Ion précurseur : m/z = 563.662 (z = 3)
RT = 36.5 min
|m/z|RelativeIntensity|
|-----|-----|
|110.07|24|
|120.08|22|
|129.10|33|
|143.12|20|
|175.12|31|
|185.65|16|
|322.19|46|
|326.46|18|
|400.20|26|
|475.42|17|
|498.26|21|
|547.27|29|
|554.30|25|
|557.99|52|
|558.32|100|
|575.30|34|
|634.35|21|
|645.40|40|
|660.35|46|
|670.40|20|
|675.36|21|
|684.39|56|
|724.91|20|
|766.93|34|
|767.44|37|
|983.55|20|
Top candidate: RQDFLPLIVREFR [99%]
PTMs: none | Formula: C78H125N23O19 | Calculated monoisotopic mass: 1687.9522 Da | Explained intensity: 62% | Backbone bonds with an ion: 6 of 12 | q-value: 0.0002 | Protein's organism: Acididesulfobacillus acetoxydans | Neutral mass: 1687.964 Da | Stretches of unproven order: Q2-D3, P6-E11
Fragment annotation: imm. F (120.08), y1 (175.12), y2 (322.19), b3 (400.20), b4 (547.27), parent-NH3(3+) (557.99), parent-NH3(3+) M+1 (558.32), y10(2+) (645.40), b5 (660.35), b11(2+) (684.39), y12(2+) (766.93), y12(2+) M+1 (767.44)

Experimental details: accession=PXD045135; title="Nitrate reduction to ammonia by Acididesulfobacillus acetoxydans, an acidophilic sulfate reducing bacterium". The sample analysed here came from Acididesulfobacillus acetoxydans. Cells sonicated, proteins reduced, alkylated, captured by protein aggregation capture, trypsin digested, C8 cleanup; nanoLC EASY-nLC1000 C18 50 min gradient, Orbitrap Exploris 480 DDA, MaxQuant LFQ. The enzyme used for digestion was trypsin. Peptides were fragmented with HCD and the spectra were recorded on Orbitrap Exploris 480.